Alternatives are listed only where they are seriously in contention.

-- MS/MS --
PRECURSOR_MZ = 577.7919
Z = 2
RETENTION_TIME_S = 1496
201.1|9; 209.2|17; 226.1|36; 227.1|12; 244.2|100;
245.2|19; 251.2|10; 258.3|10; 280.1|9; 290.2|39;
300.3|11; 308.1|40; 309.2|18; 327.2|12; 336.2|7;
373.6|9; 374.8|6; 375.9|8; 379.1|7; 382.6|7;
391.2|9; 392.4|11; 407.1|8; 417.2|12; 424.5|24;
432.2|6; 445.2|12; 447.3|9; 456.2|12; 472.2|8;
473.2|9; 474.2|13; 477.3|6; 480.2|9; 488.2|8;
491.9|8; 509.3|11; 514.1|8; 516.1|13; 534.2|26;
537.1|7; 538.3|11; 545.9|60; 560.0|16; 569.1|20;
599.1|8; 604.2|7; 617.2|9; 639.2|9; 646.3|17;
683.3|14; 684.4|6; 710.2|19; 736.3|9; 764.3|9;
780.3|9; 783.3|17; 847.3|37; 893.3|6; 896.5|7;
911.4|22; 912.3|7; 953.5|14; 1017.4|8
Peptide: HGLHATFM(ox)PK (confidence 99%)
Share of listed intensity explained: 44%
Cleavages seen: 7 of 9
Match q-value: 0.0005
Protein match: Glutamine synthetase (glnA, P12425)
Species: Bacillus subtilis
Residues the ladder does not order: G2-L3, P9-K10
Fragment annotation: [(226.1, "y2-H2O"), (244.2, "y2"), (280.1, "a3"), (290.2, "b3-H2O"), (308.1, "b3"), (382.6, "b7^2+"), (391.2, "y3"), (417.2, "a4"), (445.2, "b4"), (488.2, "a5"), (509.3, "y9^2+"), (538.3, "y4"), (617.2, "b6"), (639.2, "y5"), (710.2, "y6"), (764.3, "b7"), (847.3, "y7"), (893.3, "b8-H2O"), (911.4, "b8"), (912.3, "b8 M+1"), (1017.4, "y9")]

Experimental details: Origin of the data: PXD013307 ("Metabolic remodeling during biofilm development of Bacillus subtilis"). Derived from Bacillus subtilis subsp. subtilis NCIB 3610 = ATCC 6051 = DSM 10. The proteins had been digested by trypsin. Fragmented using HCD. Fragment masses are of low resolution, good to about 0.5 m/z.